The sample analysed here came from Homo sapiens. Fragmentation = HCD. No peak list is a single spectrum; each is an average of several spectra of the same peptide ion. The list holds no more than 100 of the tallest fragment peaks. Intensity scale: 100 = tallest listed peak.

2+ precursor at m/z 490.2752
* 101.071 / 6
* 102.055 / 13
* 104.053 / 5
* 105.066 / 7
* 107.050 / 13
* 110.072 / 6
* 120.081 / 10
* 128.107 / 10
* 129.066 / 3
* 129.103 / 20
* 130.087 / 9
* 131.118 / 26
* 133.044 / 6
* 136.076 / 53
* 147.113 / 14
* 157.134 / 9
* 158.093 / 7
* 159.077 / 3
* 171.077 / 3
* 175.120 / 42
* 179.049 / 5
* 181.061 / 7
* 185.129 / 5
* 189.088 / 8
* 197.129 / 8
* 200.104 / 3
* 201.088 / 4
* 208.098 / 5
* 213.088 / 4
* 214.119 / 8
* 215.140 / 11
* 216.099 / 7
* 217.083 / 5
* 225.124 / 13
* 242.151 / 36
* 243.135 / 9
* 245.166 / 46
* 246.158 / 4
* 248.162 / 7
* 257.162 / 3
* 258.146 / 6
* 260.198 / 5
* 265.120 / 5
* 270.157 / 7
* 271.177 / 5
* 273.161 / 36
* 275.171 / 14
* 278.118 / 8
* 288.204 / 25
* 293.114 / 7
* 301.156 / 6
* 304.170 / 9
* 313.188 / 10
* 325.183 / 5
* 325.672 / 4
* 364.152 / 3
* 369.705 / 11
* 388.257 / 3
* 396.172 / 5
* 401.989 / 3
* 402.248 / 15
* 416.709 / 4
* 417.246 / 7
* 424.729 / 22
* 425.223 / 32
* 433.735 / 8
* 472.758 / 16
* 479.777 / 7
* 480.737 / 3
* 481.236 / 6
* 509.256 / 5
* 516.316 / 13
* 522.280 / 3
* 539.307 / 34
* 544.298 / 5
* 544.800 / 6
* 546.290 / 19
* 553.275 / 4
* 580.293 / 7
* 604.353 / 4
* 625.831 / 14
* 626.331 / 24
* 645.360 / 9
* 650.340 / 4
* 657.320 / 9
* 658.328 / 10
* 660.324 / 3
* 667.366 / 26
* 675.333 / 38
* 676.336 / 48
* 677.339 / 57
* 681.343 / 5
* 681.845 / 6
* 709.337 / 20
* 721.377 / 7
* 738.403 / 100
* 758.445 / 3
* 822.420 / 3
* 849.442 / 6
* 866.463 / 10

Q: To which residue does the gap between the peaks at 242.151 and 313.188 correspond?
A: The match is alanine (A): gap 71.037, residue mass 71.037.

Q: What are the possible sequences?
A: LQAQHNLR
Probability: 99%

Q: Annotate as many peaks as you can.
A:
101.071 imm Q
110.072 imm H
158.093 y1-NH3
175.120 y1
225.124 b2-NH3
242.151 b2
270.157 y4++
271.177 y2-NH3
288.204 y2
313.188 b3
325.672 y5-NH3++
369.705 y6++
402.248 y3
425.223 y7-NH3++
433.735 y7++
522.280 y4-NH3
539.307 y4
650.340 y5-NH3
667.366 y5
721.377 y6-NH3
738.403 y6
849.442 y7-NH3
866.463 y7